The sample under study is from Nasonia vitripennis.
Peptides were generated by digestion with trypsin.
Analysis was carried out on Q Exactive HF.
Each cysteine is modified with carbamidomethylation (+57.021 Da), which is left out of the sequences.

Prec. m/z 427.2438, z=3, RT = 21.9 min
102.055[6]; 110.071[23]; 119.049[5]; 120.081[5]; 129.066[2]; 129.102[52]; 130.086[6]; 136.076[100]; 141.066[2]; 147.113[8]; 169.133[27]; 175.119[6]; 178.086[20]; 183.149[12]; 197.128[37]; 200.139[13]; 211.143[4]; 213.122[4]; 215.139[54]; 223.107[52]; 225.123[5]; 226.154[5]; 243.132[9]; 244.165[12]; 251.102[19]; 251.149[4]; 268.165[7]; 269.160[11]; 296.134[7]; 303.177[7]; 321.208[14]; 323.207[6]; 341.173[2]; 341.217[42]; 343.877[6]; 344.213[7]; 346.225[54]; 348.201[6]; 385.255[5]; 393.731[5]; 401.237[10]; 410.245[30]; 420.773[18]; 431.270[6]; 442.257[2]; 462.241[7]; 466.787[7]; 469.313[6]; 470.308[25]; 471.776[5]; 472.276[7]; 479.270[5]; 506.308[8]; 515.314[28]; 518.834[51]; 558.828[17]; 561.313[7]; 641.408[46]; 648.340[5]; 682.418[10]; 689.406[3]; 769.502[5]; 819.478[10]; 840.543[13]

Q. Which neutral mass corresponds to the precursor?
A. (m/z − 1.00728) × 3 = 1278.710 Da.

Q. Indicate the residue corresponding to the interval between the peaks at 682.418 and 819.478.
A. They sit 137.060 apart, and that matches histidine (H) (residue mass 137.059).

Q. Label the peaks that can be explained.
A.
147.113  y_1
244.165  y_2
341.217  y_3
469.313  y_4
682.418  y_6
819.478  y_7
410.245  y_7²⁺
466.787  y_8²⁺
515.314  y_9²⁺
343.877  y_9³⁺
558.828  y_10²⁺
251.102  b_2
129.102  y_1-H2O
130.086  y_1-NH3
226.154  y_2-H2O
323.207  y_3-H2O
223.107  a_2
348.201  internal PLH
479.270  internal HNVK
561.313  internal PLHNV
689.406  internal PLHNVK
110.071  imm. H
136.076  imm. Y
344.213  y_9³⁺ M+1

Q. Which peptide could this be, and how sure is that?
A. YSPLHNVKPPK
Estimated confidence: near certain, 99%
Another precursor seems to contribute: ELPVAKPIKGAR (3+), giving y_1 175.119, b_2 243.132, y_3 303.177, y_4 431.270, y_6 641.408, y_7 769.502, y_8 840.543